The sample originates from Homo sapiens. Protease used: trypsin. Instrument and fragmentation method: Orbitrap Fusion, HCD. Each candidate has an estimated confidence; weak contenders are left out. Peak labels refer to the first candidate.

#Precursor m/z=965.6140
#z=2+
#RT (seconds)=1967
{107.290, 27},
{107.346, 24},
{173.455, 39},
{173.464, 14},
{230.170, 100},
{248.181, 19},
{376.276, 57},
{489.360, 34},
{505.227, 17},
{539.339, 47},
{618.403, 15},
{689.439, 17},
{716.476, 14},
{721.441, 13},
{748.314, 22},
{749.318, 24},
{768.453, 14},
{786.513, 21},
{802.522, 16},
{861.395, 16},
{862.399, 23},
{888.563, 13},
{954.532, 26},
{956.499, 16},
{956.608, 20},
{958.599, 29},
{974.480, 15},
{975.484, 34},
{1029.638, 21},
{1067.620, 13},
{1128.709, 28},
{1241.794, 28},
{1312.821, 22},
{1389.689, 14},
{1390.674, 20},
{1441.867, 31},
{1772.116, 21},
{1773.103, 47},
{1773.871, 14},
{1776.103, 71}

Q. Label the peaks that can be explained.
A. 230.17 = intact tag | 376.28 = y1 | 489.36 = y2 | 618.40 = y3 | 689.44 = y4 | 716.48 = b2 | 721.44 = b9++ | 786.51 = y10++ | 802.52 = y5 | 956.61 = precursor-H2O++ | 958.60 = b4 | 1029.64 = b5 | 1128.71 = b6 | 1241.79 = b7 | 1312.82 = b8 | 1441.87 = b9

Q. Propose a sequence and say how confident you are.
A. [+229.1629]-EK[+229.1629]LEAVIAELK[+229.1629] - high

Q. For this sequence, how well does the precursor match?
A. Computed m/z 965.6132, giving +0.8 ppm error.